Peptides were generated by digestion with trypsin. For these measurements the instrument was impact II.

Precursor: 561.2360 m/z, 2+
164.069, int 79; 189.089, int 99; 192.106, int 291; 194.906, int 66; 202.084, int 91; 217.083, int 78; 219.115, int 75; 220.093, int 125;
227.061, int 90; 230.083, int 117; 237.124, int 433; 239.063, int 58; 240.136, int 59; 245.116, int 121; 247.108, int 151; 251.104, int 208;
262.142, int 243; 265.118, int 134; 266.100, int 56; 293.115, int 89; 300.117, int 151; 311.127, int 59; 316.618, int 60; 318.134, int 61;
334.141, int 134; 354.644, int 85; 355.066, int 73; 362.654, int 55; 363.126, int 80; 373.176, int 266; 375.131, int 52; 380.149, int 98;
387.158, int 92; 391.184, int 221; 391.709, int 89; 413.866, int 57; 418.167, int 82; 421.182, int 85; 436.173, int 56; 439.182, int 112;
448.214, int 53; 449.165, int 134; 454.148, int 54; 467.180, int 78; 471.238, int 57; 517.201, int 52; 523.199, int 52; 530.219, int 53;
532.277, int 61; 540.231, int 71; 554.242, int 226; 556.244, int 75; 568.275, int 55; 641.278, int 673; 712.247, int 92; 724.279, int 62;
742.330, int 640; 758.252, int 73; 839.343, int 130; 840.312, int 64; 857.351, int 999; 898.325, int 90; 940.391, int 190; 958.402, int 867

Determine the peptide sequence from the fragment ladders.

Taking the precursor at m/z 561.2360 with its charge of 2+, we get a neutral mass of 1120.457 Da.

The y series is read from the C-terminus and starts from water plus a proton (19.018):
y2 262.142: +243.124 = a gap that fits D + K, or R + S (order open)
y3 391.184: +129.042 = E
y4 554.242: +163.058 = Y
y5 641.278: +87.036 = S
y6 742.330: +101.052 = T
y7 857.351: +115.021 = D
y8 958.402: +101.051 = T
From: last y ion; to: whole peptide (MH+); difference: 163.06 = Y

b ladder from the N-terminus, baseline proton = 1.007:
b2 265.118: +264.111 = a gap that fits T + Y (order open)
b3 380.149: +115.031 = D

Reading, N- to C-terminus: YTDTSYE[243.124] (unresolved stretches are given as masses).

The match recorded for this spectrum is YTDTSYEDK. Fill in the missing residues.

Gap 243.124 -> DK (243.122)
Peptide mass: 1120.456 Da (calculated).

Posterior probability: 0.99
Explained peaks: 189.089: int(TS); 217.083: int(TD); 237.124: a2; 245.116: y2-NH3; 247.108: b2-H2O; 251.104: int(SY); 262.142: y2; 265.118: b2; 293.115: int(YE); 362.654: y6-H2O 2+; 373.176: y3-H2O; 380.149: b3; 391.184: y3; 467.180: int(DTSY); 554.242: y4; 641.278: y5; 742.330: y6; 839.343: y7-H2O; 840.312: y7-NH3; 857.351: y7; 940.391: y8-H2O; 958.402: y8